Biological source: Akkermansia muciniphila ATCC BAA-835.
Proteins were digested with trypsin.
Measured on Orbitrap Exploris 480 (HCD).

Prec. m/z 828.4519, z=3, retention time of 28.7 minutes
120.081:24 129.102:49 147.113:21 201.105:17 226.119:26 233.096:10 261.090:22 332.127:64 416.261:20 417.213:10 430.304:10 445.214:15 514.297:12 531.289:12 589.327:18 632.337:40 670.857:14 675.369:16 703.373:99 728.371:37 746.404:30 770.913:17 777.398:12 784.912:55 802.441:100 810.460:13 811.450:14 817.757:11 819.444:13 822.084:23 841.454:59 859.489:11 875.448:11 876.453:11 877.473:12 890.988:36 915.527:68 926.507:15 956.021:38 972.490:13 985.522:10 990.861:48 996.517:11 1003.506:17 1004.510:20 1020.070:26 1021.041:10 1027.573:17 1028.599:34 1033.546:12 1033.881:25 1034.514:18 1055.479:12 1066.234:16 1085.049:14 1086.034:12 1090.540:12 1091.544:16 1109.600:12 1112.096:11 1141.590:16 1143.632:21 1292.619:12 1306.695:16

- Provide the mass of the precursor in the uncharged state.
  2482.334 Da, found by subtracting 1.00728 from the m/z and multiplying the difference by 3.

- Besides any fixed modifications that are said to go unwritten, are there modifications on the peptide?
  No, there is none to report.

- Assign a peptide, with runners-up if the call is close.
  MEALKGFKSGKYDILVATDVAAR, 99%

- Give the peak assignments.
  Imm-F at 120.081, a(2) at 233.096, b(2) at 261.090, b(3) at 332.127, y(4) at 416.261, b(4) at 445.214, y(5) at 531.289, b(11)++ at 589.327, y(6) at 632.337, b(12)++ at 670.857, y(7) at 703.373, b(13)++ at 728.371, b(7) at 777.398, b(14)++ at 784.912, y(8) at 802.441, b(15)++ at 841.454, b(16)++ at 890.988, y(9) at 915.527, b(17)++ at 926.507, y(18)++ at 956.021, y(19)++ at 1020.070, y(11) at 1143.632, y(12) at 1306.695

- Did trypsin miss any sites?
  3 found, after K5, K8 and K11.